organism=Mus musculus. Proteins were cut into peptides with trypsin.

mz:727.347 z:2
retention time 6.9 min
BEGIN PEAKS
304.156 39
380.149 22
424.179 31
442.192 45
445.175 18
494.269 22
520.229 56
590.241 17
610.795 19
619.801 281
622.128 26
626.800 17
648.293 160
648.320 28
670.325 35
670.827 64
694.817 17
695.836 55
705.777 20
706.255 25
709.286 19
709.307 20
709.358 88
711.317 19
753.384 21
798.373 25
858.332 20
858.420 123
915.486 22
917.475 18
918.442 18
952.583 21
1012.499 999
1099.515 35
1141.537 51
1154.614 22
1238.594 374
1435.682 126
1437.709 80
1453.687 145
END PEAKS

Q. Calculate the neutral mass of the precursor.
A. By the relation M = (m/z − 1.00728) × 2, M is 1452.679 Da.

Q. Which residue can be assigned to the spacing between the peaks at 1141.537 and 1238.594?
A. The distance between the peaks is 97.057, which fits the residue mass of proline (P), 97.053.

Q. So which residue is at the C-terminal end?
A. That is arginine (R).

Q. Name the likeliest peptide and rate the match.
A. [+57.0215]-GTPEPGPLGATDER
How sure: probable

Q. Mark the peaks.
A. {"y2": 304.156, "b4-H2O": 424.179, "b4": 442.192, "y4": 520.229, "y12-H2O^2": 610.795, "y12^2": 619.801, "y6": 648.293, "y13^2": 670.325, "y8": 858.420, "y10": 1012.499, "y11": 1141.537, "y12": 1238.594, "p": 1453.687}

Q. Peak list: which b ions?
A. b4.

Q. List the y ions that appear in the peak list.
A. y2, y4, y6, y8, y10, y11, y12 and y13.

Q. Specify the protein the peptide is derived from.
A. Aspartyl aminopeptidase (Dnpep, Q9Z2W0), residues 200 to 213 (not unique: other genes encoding it, 1).

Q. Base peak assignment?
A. The signal at m/z 1012.499 is annotated y10: the last 10 residues (PGPLGATDER), charge 1+.